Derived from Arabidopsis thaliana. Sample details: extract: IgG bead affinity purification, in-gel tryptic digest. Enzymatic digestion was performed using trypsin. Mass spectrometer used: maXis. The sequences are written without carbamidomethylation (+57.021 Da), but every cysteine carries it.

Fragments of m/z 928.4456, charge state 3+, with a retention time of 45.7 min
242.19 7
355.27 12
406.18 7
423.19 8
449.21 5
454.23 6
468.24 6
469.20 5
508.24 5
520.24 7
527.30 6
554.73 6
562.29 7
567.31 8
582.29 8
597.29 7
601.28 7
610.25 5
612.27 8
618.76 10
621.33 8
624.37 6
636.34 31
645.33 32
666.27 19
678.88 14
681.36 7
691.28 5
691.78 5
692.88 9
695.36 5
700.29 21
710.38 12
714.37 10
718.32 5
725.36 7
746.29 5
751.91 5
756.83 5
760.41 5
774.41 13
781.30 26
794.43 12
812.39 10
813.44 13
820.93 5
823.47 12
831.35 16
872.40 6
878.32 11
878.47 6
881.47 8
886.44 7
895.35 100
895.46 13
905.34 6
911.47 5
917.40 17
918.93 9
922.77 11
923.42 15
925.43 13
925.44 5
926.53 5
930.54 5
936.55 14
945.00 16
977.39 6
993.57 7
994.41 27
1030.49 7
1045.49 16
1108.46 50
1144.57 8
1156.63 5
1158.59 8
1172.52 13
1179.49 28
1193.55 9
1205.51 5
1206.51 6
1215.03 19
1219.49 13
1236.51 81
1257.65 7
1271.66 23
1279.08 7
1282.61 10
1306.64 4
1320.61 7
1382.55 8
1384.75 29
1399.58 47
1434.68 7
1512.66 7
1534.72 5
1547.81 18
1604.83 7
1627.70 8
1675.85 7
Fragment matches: y3 at 423.19; y5 at 666.27; y6 at 781.30; y7 at 895.35; y8 at 994.41; y9 at 1108.46; y9^2+ at 554.73; y10 at 1179.49; y11 at 1236.51; y11^2+ at 618.76; y12 at 1399.58; y12^2+ at 700.29; y13 at 1512.66; y13^2+ at 756.83; y14 at 1627.70; y22^2+ at 1215.03; y23^2+ at 1279.08; b3 at 355.27; b6 at 624.37; b8 at 823.47; b9 at 936.55; b10 at 993.57; b11 at 1156.63; b12 at 1271.66; b12^2+ at 636.34; b13 at 1384.75; b13^2+ at 692.88; b14 at 1547.81; b14^2+ at 774.41; b15 at 1604.83; b17^2+ at 895.46; b18^2+ at 945.00; y7-64 at 831.35; y7-17 at 878.32; y8-17 at 977.39; y11-64 at 1172.52; y11-17 at 1219.49; y11-17^2+ at 610.25; y12-17 at 1382.55; y12-18^2+ at 691.28; y12-17^2+ at 691.78; y22-17^2+ at 1206.51; precursor-17^3+ at 922.77; int(LK) at 242.19; int(LGYD) at 449.21; int(PGDQA) at 469.20; int(PGDQAL) at 582.29
Top hit: ILKPGDQALGYDIYGANVNDNEM[Oxidation]EK
How sure: near certain
Chemical formula: C120H187N31O43S | Precursor mass error: +1.1 ppm | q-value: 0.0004 | Measured neutral mass: 2782.315 Da | Peptide ends: one end was not made by the enzyme